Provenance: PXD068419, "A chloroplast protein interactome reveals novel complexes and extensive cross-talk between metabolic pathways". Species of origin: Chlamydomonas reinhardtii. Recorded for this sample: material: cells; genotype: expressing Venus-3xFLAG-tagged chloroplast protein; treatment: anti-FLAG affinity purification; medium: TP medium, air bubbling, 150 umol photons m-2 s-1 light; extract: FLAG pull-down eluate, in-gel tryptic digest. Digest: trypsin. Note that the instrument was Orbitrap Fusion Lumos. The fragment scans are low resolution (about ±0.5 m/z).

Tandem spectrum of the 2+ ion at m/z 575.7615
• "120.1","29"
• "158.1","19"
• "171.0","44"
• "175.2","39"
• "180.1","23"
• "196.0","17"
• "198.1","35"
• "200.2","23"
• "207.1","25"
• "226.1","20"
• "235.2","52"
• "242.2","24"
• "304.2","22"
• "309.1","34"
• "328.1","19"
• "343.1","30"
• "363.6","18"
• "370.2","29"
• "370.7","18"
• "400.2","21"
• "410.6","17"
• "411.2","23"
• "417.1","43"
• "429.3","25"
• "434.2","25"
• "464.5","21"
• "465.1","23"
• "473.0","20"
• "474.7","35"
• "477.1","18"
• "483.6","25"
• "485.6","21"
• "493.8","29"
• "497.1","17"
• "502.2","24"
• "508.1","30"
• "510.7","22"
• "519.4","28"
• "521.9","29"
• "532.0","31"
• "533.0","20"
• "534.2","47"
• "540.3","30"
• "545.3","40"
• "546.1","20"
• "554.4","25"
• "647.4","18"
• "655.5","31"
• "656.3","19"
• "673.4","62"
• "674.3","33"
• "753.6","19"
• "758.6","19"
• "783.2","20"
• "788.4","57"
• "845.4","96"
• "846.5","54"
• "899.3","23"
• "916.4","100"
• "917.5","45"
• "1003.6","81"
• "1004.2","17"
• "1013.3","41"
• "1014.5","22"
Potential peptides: {"M(+15.99)SAGDQQLER": "almost certain, 99%"}
Mods: oxidation on M1 | Chemical formula: C44H75N15O19S | Error: +0.0 ppm | Explained intensity: 40% | Organism: Chlamydomonas reinhardtii | Measured neutral mass: 1149.508 Da
Labelled peaks:
- 175.2: y1
- 304.2: y2
- 545.3: y4
- 673.4: y5
- 788.4: y6
- 845.4: y7
- 916.4: y8
- 1003.6: y9
- 235.2: b2
- 158.1: y1-NH3
- 400.2: y3-NH3
- 120.1: a1
- 207.1: a2
- 546.1: y4 13C
- 674.3: y5 13C
- 846.5: y7 13C
- 917.5: y8 13C